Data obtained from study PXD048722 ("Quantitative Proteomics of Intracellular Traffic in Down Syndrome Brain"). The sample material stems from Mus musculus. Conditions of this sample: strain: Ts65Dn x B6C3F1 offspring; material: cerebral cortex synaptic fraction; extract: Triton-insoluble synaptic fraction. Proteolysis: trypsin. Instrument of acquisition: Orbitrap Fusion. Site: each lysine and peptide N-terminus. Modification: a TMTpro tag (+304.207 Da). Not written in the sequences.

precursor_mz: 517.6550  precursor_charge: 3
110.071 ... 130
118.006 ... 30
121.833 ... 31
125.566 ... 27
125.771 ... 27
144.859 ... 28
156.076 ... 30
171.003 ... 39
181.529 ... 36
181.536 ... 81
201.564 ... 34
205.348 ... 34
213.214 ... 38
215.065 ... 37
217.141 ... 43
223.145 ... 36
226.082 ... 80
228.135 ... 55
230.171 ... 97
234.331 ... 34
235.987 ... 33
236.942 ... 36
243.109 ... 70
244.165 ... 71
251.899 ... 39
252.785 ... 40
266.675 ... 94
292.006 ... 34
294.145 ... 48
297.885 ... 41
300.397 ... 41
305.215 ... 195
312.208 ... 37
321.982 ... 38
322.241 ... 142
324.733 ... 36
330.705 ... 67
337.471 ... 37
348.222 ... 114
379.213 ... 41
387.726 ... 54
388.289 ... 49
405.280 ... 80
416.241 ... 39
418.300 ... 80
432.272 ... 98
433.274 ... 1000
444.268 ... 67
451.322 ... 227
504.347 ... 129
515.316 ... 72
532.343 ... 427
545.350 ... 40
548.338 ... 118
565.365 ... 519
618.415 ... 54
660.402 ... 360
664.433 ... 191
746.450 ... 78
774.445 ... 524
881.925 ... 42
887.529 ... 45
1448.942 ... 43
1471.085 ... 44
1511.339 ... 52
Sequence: QVQNLVNK [0.99]
Modified residues: only the fixed ones
Calculated mass: 1549.9437 Da
Precursor error: -0.4 ppm
Intensity explained: 62%
Cleavages seen: 7 of 7
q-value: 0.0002
Protein: Desmoplakin (Dsp, E9Q557)
Location: 446-453
Taxon: Mus musculus
Measured neutral mass: 1549.943 Da
Fragment annotation: 228.135: internal VQ | 243.109: internal QN | 305.215: intact tag | 405.280: a1 | 433.274: b1 | 451.322: y1 | 504.347: a2 | 515.316: b2-NH3 | 532.343: b2 | 548.338: y2-NH3 | 565.365: y2 | 660.402: b3 | 664.433: y3 | 746.450: a4 | 774.445: b4 | 887.529: b5